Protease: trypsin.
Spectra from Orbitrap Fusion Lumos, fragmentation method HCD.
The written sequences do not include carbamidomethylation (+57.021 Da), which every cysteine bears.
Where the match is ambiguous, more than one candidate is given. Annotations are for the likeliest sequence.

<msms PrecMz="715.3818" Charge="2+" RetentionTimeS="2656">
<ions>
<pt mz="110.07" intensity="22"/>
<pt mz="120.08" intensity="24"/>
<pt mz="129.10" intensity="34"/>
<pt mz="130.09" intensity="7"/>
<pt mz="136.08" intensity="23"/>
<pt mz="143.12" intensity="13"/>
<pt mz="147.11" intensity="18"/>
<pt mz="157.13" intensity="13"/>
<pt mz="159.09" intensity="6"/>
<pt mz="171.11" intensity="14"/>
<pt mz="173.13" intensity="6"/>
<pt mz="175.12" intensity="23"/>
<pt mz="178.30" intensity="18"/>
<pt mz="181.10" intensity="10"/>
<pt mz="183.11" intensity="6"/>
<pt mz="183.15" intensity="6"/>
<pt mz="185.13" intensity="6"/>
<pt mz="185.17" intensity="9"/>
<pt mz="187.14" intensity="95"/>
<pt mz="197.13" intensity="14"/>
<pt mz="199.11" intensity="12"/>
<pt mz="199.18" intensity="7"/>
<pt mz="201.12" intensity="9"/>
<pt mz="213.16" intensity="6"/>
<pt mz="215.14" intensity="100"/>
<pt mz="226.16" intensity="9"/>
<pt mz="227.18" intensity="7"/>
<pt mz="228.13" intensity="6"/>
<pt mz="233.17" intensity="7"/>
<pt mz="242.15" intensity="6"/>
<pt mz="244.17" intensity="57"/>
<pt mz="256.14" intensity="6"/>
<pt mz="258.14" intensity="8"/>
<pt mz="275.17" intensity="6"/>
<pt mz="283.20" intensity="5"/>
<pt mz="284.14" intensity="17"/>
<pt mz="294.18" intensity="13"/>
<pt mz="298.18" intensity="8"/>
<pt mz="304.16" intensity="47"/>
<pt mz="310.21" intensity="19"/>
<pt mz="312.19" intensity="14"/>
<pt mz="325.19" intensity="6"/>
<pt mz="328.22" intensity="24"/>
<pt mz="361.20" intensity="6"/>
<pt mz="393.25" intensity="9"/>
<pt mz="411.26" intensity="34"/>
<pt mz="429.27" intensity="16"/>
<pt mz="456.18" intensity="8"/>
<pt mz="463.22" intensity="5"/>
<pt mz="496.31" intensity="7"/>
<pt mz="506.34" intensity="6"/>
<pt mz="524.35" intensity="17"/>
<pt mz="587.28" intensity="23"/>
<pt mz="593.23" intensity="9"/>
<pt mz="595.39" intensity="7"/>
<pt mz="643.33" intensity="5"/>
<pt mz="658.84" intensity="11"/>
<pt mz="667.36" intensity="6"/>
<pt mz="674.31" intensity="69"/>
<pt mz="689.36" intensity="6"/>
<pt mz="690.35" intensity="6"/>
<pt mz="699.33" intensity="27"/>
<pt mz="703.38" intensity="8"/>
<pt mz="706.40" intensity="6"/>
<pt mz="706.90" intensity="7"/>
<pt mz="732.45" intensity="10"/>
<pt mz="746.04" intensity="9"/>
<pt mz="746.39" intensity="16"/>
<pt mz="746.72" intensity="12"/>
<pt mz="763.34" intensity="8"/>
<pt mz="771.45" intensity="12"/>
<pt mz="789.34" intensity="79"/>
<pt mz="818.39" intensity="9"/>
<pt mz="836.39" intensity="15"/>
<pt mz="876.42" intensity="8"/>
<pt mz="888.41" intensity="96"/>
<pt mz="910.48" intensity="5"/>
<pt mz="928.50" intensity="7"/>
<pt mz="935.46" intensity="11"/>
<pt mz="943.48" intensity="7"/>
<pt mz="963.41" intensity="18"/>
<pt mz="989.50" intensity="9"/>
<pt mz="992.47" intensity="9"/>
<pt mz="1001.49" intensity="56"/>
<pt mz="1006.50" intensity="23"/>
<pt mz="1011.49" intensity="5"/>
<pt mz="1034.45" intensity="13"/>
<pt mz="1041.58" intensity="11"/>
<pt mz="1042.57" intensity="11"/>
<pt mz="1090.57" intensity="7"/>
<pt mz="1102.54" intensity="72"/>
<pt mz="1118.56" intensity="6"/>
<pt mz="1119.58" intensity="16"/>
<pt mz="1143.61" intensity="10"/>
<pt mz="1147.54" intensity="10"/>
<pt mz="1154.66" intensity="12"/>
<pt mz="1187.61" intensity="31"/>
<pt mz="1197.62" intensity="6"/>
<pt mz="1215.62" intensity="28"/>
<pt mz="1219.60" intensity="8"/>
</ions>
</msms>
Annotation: y1 +R = 175.12, y2 +E = 304.16, y5 +PAD = 587.28, y6 +S = 674.31, y7 +D = 789.34, y8 +V = 888.41, y9 +L = 1001.49, y10 +T = 1102.54, y11 +L = 1215.62, b2 +TL = 215.14, b3 +L = 328.22, b4 +T = 429.27, y11-H2O = 1197.62, b2-H2O = 197.13, b3-H2O = 310.21, b4-H2O = 411.26, b5-H2O = 524.35, a2 = 187.14, int. LV-CO = 185.17, int. LL-CO = 199.18, int. LV = 213.16, int. LL = 227.18
Top hit: TLLTLVDSPADER [99%]
Molecular formula: C61H104N16O23 | Error: +2.1 ppm | Bond coverage: 9 of 12 | Precursor neutral mass: 1428.749 Da | Residues whose order the peaks leave open: T1-L2, P9-D11